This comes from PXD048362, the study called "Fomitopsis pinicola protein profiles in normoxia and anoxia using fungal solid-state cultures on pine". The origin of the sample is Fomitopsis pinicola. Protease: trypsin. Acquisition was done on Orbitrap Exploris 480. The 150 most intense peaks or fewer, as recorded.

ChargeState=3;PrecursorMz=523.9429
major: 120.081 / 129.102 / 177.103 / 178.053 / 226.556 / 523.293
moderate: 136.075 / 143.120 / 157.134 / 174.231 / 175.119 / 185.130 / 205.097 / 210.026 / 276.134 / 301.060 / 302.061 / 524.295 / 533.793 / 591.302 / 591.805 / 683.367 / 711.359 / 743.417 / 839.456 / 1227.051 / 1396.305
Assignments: 177.103 = a2 | 120.081 = immonium F | 205.097 = b2 | 175.119 = y1 | 683.367 = y13^2+ | 533.793 = y10^2+ | 157.134 = internal AI-CO | 711.359 = y6 | 591.302 = y11^2+ | 185.130 = internal AI | 839.456 = y7 | 276.134 = b3 | 591.805 = y11^2+ isotope
Candidate peptides:
  GFAIDGGLKDANHVR | almost certain
PTMs: none; Backbone bonds with an ion: 7 of 14; Neutral mass: 1568.807 Da; Stretches of unproven order: G1-F2, G6-L8, D10-V14